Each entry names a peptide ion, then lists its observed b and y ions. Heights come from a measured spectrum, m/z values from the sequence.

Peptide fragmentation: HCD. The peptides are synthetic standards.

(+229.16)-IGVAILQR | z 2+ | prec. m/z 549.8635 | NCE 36
(175.119;97) = y1
(303.178;8) = y2
(343.254;72) = b1
(400.276;20) = b2
(416.262;10) = y3
(499.344;31) = b3
(529.346;10) = y4
(570.381;97) = b4
(600.383;20) = y5
(683.465;100) = b5
(699.451;12) = y6
(756.473;86) = y7
(796.549;43) = b6
(924.608;22) = b7

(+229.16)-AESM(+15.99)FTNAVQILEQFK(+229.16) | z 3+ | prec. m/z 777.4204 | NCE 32
(376.276;94) = y1
(430.250;6) = b2
(523.344;91) = y2
(651.403;73) = y3
(664.317;21) = b4
(780.445;100) = y4
(811.386;18) = b5
(893.529;91) = y5
(912.433;18) = b6
(1006.613;33) = y6
(1026.476;18) = b7
(1097.513;61) = b8
(1134.672;36) = y7
(1196.582;45) = b9
(1233.740;6) = y8
(1324.641;21) = b10
(1437.724;3) = b11

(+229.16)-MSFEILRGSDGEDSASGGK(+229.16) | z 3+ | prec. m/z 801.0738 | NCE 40
(361.211;31) = b1
(376.276;47) = y1
(433.297;22) = y2
(448.243;27) = b2
(490.319;37) = y3
(553.815;10) = b7(2+)
(577.351;39) = y4
(595.311;22) = b3
(625.842;2) = b9(2+)
(648.388;18) = y5
(683.355;55) = b10(2+)
(724.354;100) = b4
(726.350;4) = y13(2+)
(735.420;49) = y6
(776.387;8) = b12(2+)
(833.901;32) = b13(2+)
(837.438;52) = b5
(839.434;7) = y15(2+)
(850.447;16) = y7
(877.417;5) = b14(2+)
(903.955;2) = y16(2+)
(950.522;18) = b6
(1021.005;6) = y18(2+)
(1036.511;28) = y9
(1238.570;3) = y11
(1295.591;7) = y12
(1365.703;9) = b10
(1666.794;4) = b13